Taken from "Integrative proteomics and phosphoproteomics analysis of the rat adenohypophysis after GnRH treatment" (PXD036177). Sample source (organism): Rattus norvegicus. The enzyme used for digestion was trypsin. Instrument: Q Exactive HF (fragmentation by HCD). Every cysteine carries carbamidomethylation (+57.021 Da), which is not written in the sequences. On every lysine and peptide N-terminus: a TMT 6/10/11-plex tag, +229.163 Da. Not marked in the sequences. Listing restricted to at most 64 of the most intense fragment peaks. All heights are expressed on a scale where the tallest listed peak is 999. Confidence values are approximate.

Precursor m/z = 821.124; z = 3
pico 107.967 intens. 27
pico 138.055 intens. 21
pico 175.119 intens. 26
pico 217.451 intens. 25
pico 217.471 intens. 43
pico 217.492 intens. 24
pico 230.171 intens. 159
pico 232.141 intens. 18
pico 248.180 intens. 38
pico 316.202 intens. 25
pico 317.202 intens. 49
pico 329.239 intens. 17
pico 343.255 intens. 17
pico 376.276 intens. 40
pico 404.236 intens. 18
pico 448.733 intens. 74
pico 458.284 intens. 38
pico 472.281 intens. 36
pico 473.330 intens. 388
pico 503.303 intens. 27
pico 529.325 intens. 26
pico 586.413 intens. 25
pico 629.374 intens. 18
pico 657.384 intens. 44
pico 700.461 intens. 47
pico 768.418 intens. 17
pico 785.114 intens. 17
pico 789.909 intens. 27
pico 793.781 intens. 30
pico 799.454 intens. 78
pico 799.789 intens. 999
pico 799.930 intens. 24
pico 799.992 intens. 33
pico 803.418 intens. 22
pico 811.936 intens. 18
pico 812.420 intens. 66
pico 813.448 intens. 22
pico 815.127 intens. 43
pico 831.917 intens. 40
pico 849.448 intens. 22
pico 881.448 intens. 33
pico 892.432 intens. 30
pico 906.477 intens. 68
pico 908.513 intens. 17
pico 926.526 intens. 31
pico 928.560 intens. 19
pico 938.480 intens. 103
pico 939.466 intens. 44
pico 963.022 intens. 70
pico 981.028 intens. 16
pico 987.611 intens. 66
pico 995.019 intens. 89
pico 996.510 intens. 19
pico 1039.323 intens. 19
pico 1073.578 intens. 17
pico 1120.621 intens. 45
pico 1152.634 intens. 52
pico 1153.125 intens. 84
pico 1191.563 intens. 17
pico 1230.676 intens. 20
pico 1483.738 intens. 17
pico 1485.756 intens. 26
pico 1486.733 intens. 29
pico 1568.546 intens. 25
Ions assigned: 230.171 is tag ion, 317.202 is b1+, 376.276 is y1+, 404.236 is b2+, 472.281 is b7++, 473.330 is y2+, 503.303 is b3+, 586.413 is y3+, 700.461 is y4+, 799.789 is precursor-CH4SO+++, 815.127 is precursor-H2O+++, 831.917 is b14++, 881.448 is b15++, 926.526 is b7-NH3+, 928.560 is y6+, 938.480 is b16++, 995.019 is b17++
Possible peptides: {"SSVGINRPTM[Oxidation]SASEVNIPK": "confident, 99%"}
Mods: oxidation on M10
Bonds covered: 10 of 18
Neutral mass: 2460.350 Da
Order taken from the database: G4-R7, P8-S13